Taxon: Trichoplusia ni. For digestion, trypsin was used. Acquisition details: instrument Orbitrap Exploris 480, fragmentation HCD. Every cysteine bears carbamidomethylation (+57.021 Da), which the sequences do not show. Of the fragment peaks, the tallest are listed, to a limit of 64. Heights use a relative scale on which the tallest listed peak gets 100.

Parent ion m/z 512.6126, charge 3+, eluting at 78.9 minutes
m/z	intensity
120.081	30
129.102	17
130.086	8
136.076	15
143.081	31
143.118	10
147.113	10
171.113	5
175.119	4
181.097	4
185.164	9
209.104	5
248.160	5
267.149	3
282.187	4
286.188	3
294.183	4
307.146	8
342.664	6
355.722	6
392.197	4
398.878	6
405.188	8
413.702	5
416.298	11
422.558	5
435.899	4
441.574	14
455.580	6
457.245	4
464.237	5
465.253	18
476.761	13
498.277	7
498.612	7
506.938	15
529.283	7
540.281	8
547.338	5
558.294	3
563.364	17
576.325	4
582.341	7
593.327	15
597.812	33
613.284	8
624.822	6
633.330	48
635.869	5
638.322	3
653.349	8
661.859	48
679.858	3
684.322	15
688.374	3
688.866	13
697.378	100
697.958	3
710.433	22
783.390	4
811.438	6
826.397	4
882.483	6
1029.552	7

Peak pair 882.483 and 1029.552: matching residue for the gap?
Spacing 147.069 -> phenylalanine (F), residue mass 147.068.

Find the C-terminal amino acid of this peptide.
It is lysine (K).

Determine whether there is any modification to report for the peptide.
Yes, the peptide is modified: carbamylation on the N-terminus.

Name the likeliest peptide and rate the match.
[+43.0058]-VAHRFGDFFIRK [fairly high, 85%]

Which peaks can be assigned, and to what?
147.113 is y1 +K; 416.298 is y3 +IR; 563.364 is y4 +F; 282.187 is y4^2+; 710.433 is y5 +F; 355.722 is y5^2+; 882.483 is y7 +GD; 1029.552 is y8 +F; 593.327 is y9^2+ +R; 661.859 is y10^2+ +H; 441.574 is y10^3+; 697.378 is y11^2+ +A; 465.253 is y11^3+; 143.081 is b1 +[+43.0058]-V; 826.397 is b7; 413.702 is b7^2+; 129.102 is y1-18; 130.086 is y1-17; 286.188 is y2-17; 653.349 is y10-17^2+; 688.374 is y11-18^2+; 688.866 is y11-17^2+; 405.188 is b7-17^2+; 506.938 is p-17^3+; 209.104 is internal AH; 120.081 is immonium F